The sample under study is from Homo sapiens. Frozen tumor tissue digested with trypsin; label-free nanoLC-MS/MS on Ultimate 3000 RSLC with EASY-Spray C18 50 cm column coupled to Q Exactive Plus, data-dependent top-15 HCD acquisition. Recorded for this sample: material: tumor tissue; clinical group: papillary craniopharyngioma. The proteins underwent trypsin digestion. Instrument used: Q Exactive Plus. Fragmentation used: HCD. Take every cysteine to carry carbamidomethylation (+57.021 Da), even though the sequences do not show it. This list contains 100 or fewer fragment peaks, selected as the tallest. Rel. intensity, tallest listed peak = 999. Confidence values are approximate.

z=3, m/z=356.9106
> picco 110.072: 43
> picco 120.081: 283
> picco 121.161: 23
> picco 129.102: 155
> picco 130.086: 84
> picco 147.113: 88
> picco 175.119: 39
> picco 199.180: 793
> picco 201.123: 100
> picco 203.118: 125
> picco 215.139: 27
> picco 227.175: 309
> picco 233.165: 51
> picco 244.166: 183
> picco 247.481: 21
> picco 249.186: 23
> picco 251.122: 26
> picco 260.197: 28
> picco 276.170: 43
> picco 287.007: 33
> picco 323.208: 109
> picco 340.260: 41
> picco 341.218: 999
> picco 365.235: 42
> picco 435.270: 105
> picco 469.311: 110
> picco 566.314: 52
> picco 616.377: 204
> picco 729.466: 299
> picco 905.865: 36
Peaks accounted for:
- 147.11: y1
- 244.17: y2
- 341.22: y3
- 469.31: y4
- 616.38: y5
- 729.47: y6
- 365.24: y6(2+)
- 227.18: b2
- 340.26: b3
- 129.10: y1-18
- 130.09: y1-17
- 323.21: y3-18
- 199.18: a2
- 276.17: int FK
- 120.08: immonium F
Likeliest peptide: ILLLFKPPK (99%)
Share of listed intensity explained: 84% | Bonds covered: 7 of 8 | Order not fixed by the main ion series: none